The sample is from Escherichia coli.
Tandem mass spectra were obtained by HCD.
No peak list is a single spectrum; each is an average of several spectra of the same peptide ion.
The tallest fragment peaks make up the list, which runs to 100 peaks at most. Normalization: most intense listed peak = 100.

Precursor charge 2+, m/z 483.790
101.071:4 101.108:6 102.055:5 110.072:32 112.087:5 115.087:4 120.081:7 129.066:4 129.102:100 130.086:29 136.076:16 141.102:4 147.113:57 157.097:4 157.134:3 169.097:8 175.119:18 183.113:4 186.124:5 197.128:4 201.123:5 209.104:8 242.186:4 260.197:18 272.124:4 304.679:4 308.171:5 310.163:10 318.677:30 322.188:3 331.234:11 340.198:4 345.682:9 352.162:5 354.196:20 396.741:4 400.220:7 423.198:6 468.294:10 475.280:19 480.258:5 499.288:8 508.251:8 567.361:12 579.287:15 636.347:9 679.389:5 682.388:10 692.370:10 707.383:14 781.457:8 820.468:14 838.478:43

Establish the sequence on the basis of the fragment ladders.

The neutral mass calculated from the precursor m/z 483.790 and charge 2+ is 965.565 Da.

y series (read from the C-terminus; start 19.018, water plus a proton):
y1 147.113: +128.095 = K
y2 260.197: +113.084 = L/I
y3 331.234: +71.037 = A
y4 468.294: +137.060 = H
y5 567.361: +99.067 = V
y6 682.388: +115.027 = D
y7 781.457: +99.069 = V
y8 838.478: +57.021 = G
From the last y ion up to MH+: 128.09 = K

With a proton (1.007) as the starting point, the b ladder from the N-terminus reads:
b2 186.124: +185.117 = maybe G + K; order not shown
b4 400.220: +214.096 = maybe D + V; order not shown
b5 499.288: +99.068 = V
b6 636.347: +137.059 = H
b7 707.383: +71.036 = A
b8 820.468: +113.085 = L/I
MH+ less water exceeds the last b ion by 128.09, corresponding to K

The peptide comes out as KGVDVHALK, calculated mass 965.566 Da. Caveat: nothing in these steps tells L from I.

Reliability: confident, 99%
Annotation: 101.108: a1, 110.072: immonium H, 129.102: y1-H2O, 130.086: y1-NH3, 147.113: y1, 157.097: int GV, 169.097: b2-NH3, 186.124: b2, 209.104: int HA, 242.186: y2-H2O, 260.197: y2, 272.124: int GVD, 308.171: int VHA, 310.163: b6-NH3++, 318.677: b6++, 322.188: int HAL, 331.234: y3, 345.682: b7-NH3++, 352.162: int DVH, 354.196: b7++, 400.220: b4, 423.198: int DVHA, 468.294: y4, 475.280: prec-NH3++, 499.288: b5, 567.361: y5, 636.347: b6, 679.389: a7, 682.388: y6, 707.383: b7, 781.457: y7, 820.468: b8, 838.478: y8